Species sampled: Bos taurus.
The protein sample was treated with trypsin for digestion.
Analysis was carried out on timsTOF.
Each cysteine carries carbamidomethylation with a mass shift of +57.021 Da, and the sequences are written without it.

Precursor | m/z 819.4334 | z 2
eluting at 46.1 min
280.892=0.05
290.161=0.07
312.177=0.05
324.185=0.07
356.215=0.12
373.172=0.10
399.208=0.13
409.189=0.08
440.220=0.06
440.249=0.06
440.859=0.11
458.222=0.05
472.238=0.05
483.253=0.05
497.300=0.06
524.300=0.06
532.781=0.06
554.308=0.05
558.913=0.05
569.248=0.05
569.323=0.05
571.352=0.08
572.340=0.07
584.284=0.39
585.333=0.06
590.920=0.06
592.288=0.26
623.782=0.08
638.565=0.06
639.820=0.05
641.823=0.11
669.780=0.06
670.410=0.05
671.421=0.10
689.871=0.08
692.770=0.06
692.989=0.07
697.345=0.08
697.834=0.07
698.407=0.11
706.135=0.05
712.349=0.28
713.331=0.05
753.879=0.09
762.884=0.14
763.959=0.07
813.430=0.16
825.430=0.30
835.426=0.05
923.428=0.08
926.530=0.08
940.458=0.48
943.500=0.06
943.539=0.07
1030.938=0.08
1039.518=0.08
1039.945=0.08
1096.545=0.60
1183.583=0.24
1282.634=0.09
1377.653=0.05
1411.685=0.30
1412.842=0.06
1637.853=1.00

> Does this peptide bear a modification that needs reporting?
No, none to report.

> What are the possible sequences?
ILEVSGVDLQNASHR
Estimated confidence: confident

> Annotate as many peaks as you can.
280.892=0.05 [none]
290.161=0.07 [none]
312.177=0.05 [y2]
324.185=0.07 [none]
356.215=0.12 [b3]
373.172=0.10 [int EVSG]
399.208=0.13 [y3]
409.189=0.08 [none]
440.220=0.06 [none]
440.249=0.06 [none]
440.859=0.11 [none]
458.222=0.05 [none]
472.238=0.05 [none]
483.253=0.05 [none]
497.300=0.06 [none]
524.300=0.06 [b5-H2O]
532.781=0.06 [none]
554.308=0.05 [none]
558.913=0.05 [none]
569.248=0.05 [none]
569.323=0.05 [none]
571.352=0.08 [none]
572.340=0.07 [none]
584.284=0.39 [y5]
585.333=0.06 [none]
590.920=0.06 [none]
592.288=0.26 [y11²⁺]
623.782=0.08 [none]
638.565=0.06 [none]
639.820=0.05 [none]
641.823=0.11 [y12²⁺]
669.780=0.06 [none]
670.410=0.05 [a7]
671.421=0.10 [none]
689.871=0.08 [none]
692.770=0.06 [none]
692.989=0.07 [none]
697.345=0.08 [y13-H2O²⁺]
697.834=0.07 [y13-NH3²⁺]
698.407=0.11 [b7]
706.135=0.05 [none]
712.349=0.28 [y6]
713.331=0.05 [none]
753.879=0.09 [y14-H2O²⁺]
762.884=0.14 [y14²⁺]
763.959=0.07 [none]
813.430=0.16 [b8]
825.430=0.30 [y7]
835.426=0.05 [none]
923.428=0.08 [y8-NH3]
926.530=0.08 [b9]
940.458=0.48 [y8]
943.500=0.06 [none]
943.539=0.07 [none]
1030.938=0.08 [none]
1039.518=0.08 [y9]
1039.945=0.08 [none]
1096.545=0.60 [y10]
1183.583=0.24 [y11]
1282.634=0.09 [y12]
1377.653=0.05 [none]
1411.685=0.30 [y13]
1412.842=0.06 [none]
1637.853=1.00 [prec]

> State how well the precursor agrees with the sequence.
Calculated m/z: 819.4339; error: -0.6 ppm.

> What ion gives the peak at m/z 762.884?
The annotation at m/z 762.884 is y14²⁺, which stands for the last 14 residues (LEVSGVDLQNASHR), charge 2+.

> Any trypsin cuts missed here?
It has none.